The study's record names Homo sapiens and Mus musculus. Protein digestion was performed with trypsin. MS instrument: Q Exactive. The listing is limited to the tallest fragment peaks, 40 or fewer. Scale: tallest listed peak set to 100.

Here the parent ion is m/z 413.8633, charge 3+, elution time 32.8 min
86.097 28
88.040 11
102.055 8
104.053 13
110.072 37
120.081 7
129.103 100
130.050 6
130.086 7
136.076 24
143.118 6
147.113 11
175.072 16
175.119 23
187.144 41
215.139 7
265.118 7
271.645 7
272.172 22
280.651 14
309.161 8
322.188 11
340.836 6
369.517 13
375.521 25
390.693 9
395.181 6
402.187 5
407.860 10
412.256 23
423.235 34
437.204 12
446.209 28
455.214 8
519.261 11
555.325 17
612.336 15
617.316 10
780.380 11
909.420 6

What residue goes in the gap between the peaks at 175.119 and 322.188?
Spacing 147.069 -> phenylalanine (F), residue mass 147.068.

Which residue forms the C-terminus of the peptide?
R, that is, arginine.

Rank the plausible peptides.
DSKEYGHTFR (0.99)

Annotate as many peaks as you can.
ion	m/z
Imm-H	110.072
y3	423.235
y7-H2O++	446.209
y9+++	375.521
Imm-Y	136.076
y1	175.119
a2	175.072
y4++	280.651
a1	88.040
y8++	519.261
y2	322.188
y6	780.380
parent-H2O+++	407.860
y5	617.316
y6++	390.693
y7++	455.214
y5++	309.161
Imm-E	102.055
y4-H2O++	271.645
Imm-F	120.081
y7	909.420